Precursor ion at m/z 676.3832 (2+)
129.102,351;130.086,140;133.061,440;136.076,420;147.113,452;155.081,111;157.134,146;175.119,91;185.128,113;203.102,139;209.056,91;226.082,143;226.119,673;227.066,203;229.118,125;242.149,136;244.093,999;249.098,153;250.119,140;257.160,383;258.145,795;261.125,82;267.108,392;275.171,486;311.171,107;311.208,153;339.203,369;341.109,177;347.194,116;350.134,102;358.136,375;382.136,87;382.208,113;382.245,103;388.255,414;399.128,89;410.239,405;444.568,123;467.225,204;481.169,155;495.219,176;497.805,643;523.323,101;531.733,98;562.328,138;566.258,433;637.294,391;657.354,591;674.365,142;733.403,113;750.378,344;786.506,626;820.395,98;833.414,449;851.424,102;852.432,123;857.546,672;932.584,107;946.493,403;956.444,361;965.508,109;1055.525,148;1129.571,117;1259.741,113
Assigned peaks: y1 at 147.113; y2 at 275.171; y3 at 388.255; y7 at 786.506; y8 at 857.546; y9²⁺ at 497.805; y10²⁺ at 562.328; b2 at 229.118; b4 at 495.219; b5 at 566.258; b6 at 637.294; b7 at 750.378; b8 at 851.424; y1-H2O at 129.102; y1-NH3 at 130.086; y2-H2O at 257.160; y2-NH3 at 258.145; b8-H2O at 833.414; b9-H2O at 946.493; a4 at 467.225; internal-AI-CO at 157.134; internal-AI at 185.128; internal-IQ at 242.149; internal-EH-H2O at 249.098; internal-EH at 267.108; internal-DEH at 382.136
Hits:
* LDEHAAITIIQK, secure, 99%
PTMs: none
Formula: C60H102N16O19
Precursor error: +0.8 ppm
Intensity explained: 52%
Bonds covered: 10 of 11
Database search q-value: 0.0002
Observed mass: 1350.752 Da
Residues the ladder does not order: L1-D2

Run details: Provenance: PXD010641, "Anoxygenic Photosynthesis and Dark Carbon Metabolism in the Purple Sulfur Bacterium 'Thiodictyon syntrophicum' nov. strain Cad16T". Derived from Candidatus Thiodictyon syntrophicum str. Cad16. Cell pellets lysed in sodium deoxycholate, sonicated, digested with iST kit; nanoLC C18 column, Q Exactive DDA, label-free quantification with MaxQuant. The sample: strain: Cad16T; genome: GCA_002813775.1; material: cells from in situ dialysis bag culture; medium: autotrophic Pfennig's medium II; setting: Lake Cadagno chemocline, in situ. Digestion of the proteins employed trypsin. The instrument in this experiment was Q Exactive; ions were fragmented by HCD.